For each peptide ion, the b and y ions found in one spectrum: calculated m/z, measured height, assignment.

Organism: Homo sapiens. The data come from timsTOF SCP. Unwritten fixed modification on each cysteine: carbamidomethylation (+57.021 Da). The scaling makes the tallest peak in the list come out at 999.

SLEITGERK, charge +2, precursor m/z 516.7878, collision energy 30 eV
(303.214 325) y2
(330.166 390) b3
(432.257 263) y3
(443.250 240) b4
(489.278 428) y4
(544.298 318) b5
(590.326 999) y5
(703.410 517) y6
(730.362 164) b7
(832.452 506) y7
(945.536 209) y8

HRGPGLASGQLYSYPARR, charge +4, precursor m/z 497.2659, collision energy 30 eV
(294.167 52) b2
(309.677 562) b6²⁺
(345.196 567) b7²⁺
(375.206 458) y6²⁺
(388.712 395) b8²⁺
(402.257 416) y3
(456.738 640) y7²⁺
(481.252 999) b10²⁺
(499.310 354) y4
(505.263 380) b5
(513.280 624) y8²⁺
(577.309 151) y9²⁺
(605.820 458) y10²⁺
(618.347 364) b6
(649.336 728) y11²⁺
(662.841 578) b13²⁺
(684.855 416) y12²⁺
(689.384 156) b7
(741.397 723) y13²⁺
(749.405 166) y6

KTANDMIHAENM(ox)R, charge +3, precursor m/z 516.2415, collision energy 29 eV
(436.197 654) y3
(530.257 433) b5
(565.240 840) y4
(566.747 831) y9²⁺
(623.769 637) y10²⁺
(636.277 583) y5
(709.811 999) y12²⁺
(886.420 654) y7

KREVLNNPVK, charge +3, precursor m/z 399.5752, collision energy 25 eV
(246.181 634) y2
(313.703 808) b5²⁺
(343.234 573) y3
(370.724 565) b6²⁺
(414.246 990) b3
(427.746 591) b7²⁺
(457.277 973) y4
(476.272 999) b8²⁺
(513.314 78) b4
(571.320 521) y5
(626.398 739) b5
(740.441 582) b6
(854.484 78) b7

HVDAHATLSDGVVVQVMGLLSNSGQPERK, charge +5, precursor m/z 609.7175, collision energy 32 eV
(237.135 237) b2
(303.214 418) y2
(423.199 266) b4
(466.733 299) b9²⁺
(501.752 336) y9²⁺
(524.246 356) b10²⁺
(529.309 454) y4
(552.757 590) b11²⁺
(558.294 479) y10²⁺
(602.291 262) b12²⁺
(614.836 585) y11²⁺
(631.295 299) b6
(643.347 438) y12²⁺
(651.826 999) b13²⁺
(657.368 168) y5
(708.867 369) y13²⁺
(714.389 323) y6
(758.401 475) y14²⁺
(801.421 90) y7
(814.923 37) b16²⁺
(822.430 270) y15²⁺
(915.464 508) y8
(1002.496 197) y9
(1104.507 274) b11
(1115.580 217) y10
(1285.686 151) y12

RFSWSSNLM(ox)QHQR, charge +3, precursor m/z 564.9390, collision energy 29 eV
(303.178 709) y2
(358.169 946) y5²⁺
(414.711 679) y6²⁺
(440.236 999) y3
(471.732 831) y7²⁺
(489.743 656) b8²⁺
(515.248 69) y8²⁺
(568.295 846) y4
(577.288 374) b4
(664.320 458) b5
(715.330 602) y5
(751.352 564) b6
(759.849 694) b12²⁺
(828.414 145) y6
(865.395 541) b7
(978.479 320) b8

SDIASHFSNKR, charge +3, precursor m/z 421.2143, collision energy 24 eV
(394.712 950) y6²⁺
(438.228 843) y7²⁺
(473.746 950) y8²⁺
(504.289 729) y4
(530.288 999) y9²⁺
(587.802 958) y10²⁺
(651.357 639) y5
(788.416 90) y6

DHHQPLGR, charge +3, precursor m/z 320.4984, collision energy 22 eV
(221.642 552) y4²⁺
(232.140 500) y2
(253.093 544) b2
(345.224 999) y3
(390.152 999) b3
(422.730 827) y7²⁺
(442.277 604) y4
(518.211 567) b4
(570.336 619) y5

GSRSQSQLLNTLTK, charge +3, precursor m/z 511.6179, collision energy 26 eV
(248.160 511) y2
(301.162 567) b3
(361.245 511) y3
(422.717 595) b8²⁺
(462.292 370) y4
(509.301 999) y9²⁺
(516.253 505) b5
(576.335 500) y5
(603.284 539) b6
(689.419 488) y6
(731.343 404) b7
(802.503 219) y7
(844.427 438) b8
(957.511 270) b9

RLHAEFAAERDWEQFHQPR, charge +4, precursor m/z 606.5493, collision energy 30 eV
(239.648 582) b4²⁺
(269.148 644) y4²⁺
(272.172 298) y2
(304.169 999) b5²⁺
(342.682 544) y5²⁺
(377.703 710) b6²⁺
(400.230 322) y3
(406.712 331) y6²⁺
(407.251 407) b3
(413.222 724) b7²⁺
(448.741 379) b8²⁺
(471.233 365) y7²⁺
(478.288 374) b4
(537.289 975) y4
(564.273 573) y8²⁺
(591.312 284) b10²⁺
(607.331 616) b5
(621.786 525) y9²⁺
(648.826 630) b11²⁺
(684.358 497) y5
(699.837 147) y10²⁺
(741.865 507) b12²⁺
(754.399 450) b6
(764.358 270) y11²⁺
(799.877 653) y12²⁺
(806.387 298) b13²⁺
(812.416 104) y6
(825.437 284) b7
(835.395 469) y13²⁺
(870.416 521) b14²⁺
(908.929 857) y14²⁺
(943.950 402) b15²⁺
(973.451 421) y15²⁺
(1025.516 284) b9
(1076.509 440) b17²⁺

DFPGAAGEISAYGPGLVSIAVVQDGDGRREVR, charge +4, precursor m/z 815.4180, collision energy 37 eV
(263.103 413) b2
(274.187 423) y2
(386.730 999) y6²⁺
(417.177 440) b4
(472.755 81) y8²⁺
(488.214 342) b5
(559.251 478) b6
(715.432 440) y5
(728.884 396) y13²⁺
(745.315 310) b8
(772.454 456) y6
(785.426 690) y14²⁺
(828.942 711) y15²⁺
(858.399 190) b9
(878.477 353) y16²⁺
(944.502 98) y8
(963.529 548) y18²⁺
(1040.567 315) y20²⁺
(1122.098 266) y21²⁺

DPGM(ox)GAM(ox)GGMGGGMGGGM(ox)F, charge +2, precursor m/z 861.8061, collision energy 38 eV
(313.122 589) y2
(370.143 372) y3
(417.144 468) b4
(427.165 685) y4
(474.165 251) b5
(484.186 999) y5
(545.202 642) b6
(615.227 536) y6
(672.248 294) y7
(692.238 386) b7
(729.269 212) y8
(749.259 405) b8
(786.291 198) y9
(806.281 386) b9
(937.321 290) b10
(974.353 343) y11
(994.343 121) b11
(1031.374 179) y12
(1051.364 43) b12
(1108.386 212) b13
(1239.426 343) b14
(1296.448 121) b15
(1353.469 265) b16

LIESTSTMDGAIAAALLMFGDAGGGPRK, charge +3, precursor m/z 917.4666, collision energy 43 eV
(227.175 749) b2
(356.218 841) b3
(400.267 766) y3
(443.250 508) b4
(457.288 633) y4
(481.246 999) y10²⁺
(514.310 691) y5
(544.298 475) b5
(571.331 408) y6
(603.308 749) y12²⁺
(642.368 633) y7
(730.888 483) y15²⁺
(757.395 541) y8
(766.406 633) y16²⁺
(814.417 341) y9
(858.467 516) y18²⁺
(886.977 450) y19²⁺
(944.491 441) y20²⁺
(961.485 341) y10
(978.445 433) b9
(1010.011 558) y21²⁺
(1060.535 608) y22²⁺
(1092.526 291) y11
(1104.051 758) y23²⁺
(1154.575 475) y24²⁺
(1198.091 533) y25²⁺
(1205.609 83) y12
(1262.612 624) y26²⁺
(1361.662 83) b14